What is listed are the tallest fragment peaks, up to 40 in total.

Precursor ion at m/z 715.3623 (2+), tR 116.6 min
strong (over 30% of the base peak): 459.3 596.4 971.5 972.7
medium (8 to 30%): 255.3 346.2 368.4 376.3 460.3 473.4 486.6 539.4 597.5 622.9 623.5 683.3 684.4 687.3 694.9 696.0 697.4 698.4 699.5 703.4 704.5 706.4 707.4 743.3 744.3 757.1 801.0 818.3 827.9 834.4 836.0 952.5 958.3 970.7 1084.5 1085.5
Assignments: 376.3 is y1 +K(+229.16), 539.4 is y2 +Y, 596.4 is y3 +G, 971.5 is y6 +PMF, 1084.5 is y7 +L, 622.9 is y8++ +C(+57.02), 346.2 is b3 +NAC(+57.02), 459.3 is b4 +L, 687.3 is b6 +PM, 834.4 is b7 +F, 706.4 is precursor-H2O++, 460.3 is b4 isotope, 1085.5 is y7 isotope
Top candidate: NAC(+57.02)LPMFGYK(+229.16)
Confidence: very high
Modified residues: carbamidomethylation on C3 and a TMT 6/10/11-plex tag on K10
Elemental formula: C62[13C]4H101N14[15N]O16S2
Calculated monoisotopic mass: 1428.7097 Da
Mass error: +0.3 ppm
Intensity explained: 41%
Backbone bonds with an ion: 7 of 9
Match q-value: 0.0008
Source protein: Integrin beta-3 (Itgb3, O54890)
Residues: 207-216

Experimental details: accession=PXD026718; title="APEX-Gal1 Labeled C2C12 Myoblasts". The origin of the sample is Mus musculus. Proteins were cut into peptides with trypsin. Run on Orbitrap Fusion, fragmented with CID. Fragment masses are of low resolution, good to about 0.5 m/z.